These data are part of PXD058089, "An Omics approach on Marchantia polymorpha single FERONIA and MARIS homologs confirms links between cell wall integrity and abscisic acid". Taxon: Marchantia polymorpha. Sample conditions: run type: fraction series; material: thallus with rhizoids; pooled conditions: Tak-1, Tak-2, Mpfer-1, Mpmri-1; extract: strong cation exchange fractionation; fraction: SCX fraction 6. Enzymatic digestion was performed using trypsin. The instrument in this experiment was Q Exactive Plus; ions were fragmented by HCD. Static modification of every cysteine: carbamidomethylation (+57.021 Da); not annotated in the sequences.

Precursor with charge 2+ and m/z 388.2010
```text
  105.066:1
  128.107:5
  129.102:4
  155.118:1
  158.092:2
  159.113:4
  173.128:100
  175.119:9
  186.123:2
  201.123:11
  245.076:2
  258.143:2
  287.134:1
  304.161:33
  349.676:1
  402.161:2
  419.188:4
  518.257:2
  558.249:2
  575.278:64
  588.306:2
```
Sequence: SIGVDER
Match probability: 99%
Could also be: n/a
Chemical formula: C31H54N10O13 | Error: +0.3 ppm | Intensity explained: 92% | Cleavages seen: 5 of 6 | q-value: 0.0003 | Species: Marchantia polymorpha | Neutral mass: 774.387 Da
Peak annotations:
y1+ 175.12
y2+ 304.16
y3+ 419.19
y4+ 518.26
y5+ 575.28
b2+ 201.12
b3+ 258.14
y1-NH3+ 158.09
y2-NH3+ 287.13
y3-NH3+ 402.16
y5-NH3+ 558.25
a2+ 173.13
DE internal 245.08